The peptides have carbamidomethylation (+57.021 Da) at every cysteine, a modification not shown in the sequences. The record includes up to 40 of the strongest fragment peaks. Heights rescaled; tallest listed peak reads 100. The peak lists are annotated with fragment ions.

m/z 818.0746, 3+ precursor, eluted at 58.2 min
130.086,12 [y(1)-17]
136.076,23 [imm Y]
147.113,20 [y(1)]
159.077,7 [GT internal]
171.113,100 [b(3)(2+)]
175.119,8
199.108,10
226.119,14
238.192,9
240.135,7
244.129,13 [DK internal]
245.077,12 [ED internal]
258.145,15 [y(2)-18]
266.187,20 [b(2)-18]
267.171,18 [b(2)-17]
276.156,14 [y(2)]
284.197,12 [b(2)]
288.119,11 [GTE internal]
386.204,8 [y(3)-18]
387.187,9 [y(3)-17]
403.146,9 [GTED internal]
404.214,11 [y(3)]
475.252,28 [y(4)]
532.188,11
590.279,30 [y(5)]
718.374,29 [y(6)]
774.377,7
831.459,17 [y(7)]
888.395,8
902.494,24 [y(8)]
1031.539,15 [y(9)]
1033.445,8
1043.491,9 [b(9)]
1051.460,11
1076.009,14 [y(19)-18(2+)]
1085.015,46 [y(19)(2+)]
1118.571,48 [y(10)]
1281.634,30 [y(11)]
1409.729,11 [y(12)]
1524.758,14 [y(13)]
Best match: [Acetyl]-LKGTEDELDKYSEALKDAQEK (prob. 99%)
Modified residues: acetylation on the N-terminus
Mass error: +0.1 ppm
Intensity explained: 87%

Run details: Sampled organism(s): Homo sapiens. The digest was prepared with trypsin. These are HCD spectra.